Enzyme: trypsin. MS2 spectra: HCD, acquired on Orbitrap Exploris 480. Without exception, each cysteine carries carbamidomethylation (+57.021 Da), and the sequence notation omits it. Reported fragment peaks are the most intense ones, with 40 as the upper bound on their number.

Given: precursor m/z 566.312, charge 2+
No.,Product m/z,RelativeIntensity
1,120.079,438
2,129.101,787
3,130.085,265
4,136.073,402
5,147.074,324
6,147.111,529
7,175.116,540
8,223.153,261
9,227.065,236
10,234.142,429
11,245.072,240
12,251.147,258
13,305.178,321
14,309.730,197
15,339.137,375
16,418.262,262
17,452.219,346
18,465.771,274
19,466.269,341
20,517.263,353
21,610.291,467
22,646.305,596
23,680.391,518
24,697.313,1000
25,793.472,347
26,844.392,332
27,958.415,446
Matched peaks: y1 +K = 147.111, y2 +S = 234.142, y3 +A = 305.178, y4 +L = 418.262, y6 +VY = 680.391, y7 +I = 793.472, y8^2+ +H = 465.771, b3 +NSH = 339.137, b4 +I = 452.219, y1-H2O = 129.101, y1-NH3 = 130.085, imm(Y) = 136.073
Interpretation: NSHIVYLASK (confidence 0.99)
Elemental formula: C51H82N14O15; Theoretical neutral mass: 1130.6084 Da; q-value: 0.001; Measured neutral mass: 1130.609 Da; Residues whose order the peaks leave open: N1-S2, V5-Y6